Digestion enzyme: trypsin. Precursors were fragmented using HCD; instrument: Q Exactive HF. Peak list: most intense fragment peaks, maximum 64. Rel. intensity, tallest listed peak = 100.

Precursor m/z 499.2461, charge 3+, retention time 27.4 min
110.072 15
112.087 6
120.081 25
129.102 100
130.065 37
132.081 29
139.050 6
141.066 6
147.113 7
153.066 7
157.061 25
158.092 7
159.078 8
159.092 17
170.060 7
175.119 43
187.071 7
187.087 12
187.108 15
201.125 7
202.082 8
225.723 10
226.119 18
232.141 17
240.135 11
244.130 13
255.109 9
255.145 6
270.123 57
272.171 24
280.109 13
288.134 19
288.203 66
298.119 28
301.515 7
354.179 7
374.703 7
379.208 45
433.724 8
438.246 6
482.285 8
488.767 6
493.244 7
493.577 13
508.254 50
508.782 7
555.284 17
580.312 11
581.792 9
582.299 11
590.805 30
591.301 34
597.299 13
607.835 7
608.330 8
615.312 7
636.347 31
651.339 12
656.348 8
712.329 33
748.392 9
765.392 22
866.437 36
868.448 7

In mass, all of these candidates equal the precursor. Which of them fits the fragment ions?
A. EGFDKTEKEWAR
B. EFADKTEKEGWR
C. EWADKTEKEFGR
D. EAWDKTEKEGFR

Candidate C, EWADKTEKEFGR.

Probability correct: 99%
Identified fragments: {"175.119": "y1", "232.141": "y2", "379.208": "y3", "508.254": "y4", "636.347": "y5", "765.392": "y6", "866.437": "y7", "433.724": "y7^2", "555.284": "y9^2", "590.805": "y10^2", "158.092": "y1-NH3", "488.767": "y8-H2O^2", "581.792": "y10-H2O^2", "298.119": "b2-H2O", "288.134": "a2", "493.244": "parent-H2O^3", "112.087": "imm R-NH3", "120.081": "imm F", "159.092": "imm W", "591.301": "y10^2+i"}